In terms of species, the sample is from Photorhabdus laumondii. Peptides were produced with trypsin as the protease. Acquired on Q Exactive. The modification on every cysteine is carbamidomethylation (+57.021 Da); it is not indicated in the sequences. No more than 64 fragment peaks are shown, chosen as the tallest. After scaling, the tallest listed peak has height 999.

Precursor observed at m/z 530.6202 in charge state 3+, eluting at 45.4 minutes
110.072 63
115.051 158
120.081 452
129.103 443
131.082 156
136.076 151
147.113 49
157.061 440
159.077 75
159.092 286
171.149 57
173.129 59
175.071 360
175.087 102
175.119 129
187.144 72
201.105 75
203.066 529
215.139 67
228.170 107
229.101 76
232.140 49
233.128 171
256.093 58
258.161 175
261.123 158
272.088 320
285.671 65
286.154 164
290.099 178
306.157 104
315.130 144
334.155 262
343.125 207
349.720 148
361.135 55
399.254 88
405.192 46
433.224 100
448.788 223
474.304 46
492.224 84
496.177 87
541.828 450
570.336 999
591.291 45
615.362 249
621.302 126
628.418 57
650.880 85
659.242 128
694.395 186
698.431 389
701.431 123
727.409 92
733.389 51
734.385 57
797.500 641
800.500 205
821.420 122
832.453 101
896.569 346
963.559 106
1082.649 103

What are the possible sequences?
  SDSAFWVVKPQIGR (0.99)

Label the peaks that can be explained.
y1 at 175.119, y2 at 232.140, y5 at 570.336, y5++ at 285.671, y6 at 698.431, y6++ at 349.720, y7 at 797.500, y7++ at 399.254, y8 at 896.569, y8++ at 448.788, y9 at 1082.649, y9++ at 541.828, y10++ at 615.362, y11++ at 650.880, y12++ at 694.395, b2 at 203.066, b3 at 290.099, b4 at 361.135, b3-H2O at 272.088, b4-H2O at 343.125, a2 at 175.071, internal SA-CO at 131.082, internal SA at 159.077, internal VK at 228.170, internal WV-CO at 258.161, internal WV at 286.154, internal FW-CO at 306.157, internal FW at 334.155, internal AFW at 405.192, internal FWV at 433.224, internal SAFW at 492.224, imm F at 120.081, imm W at 159.092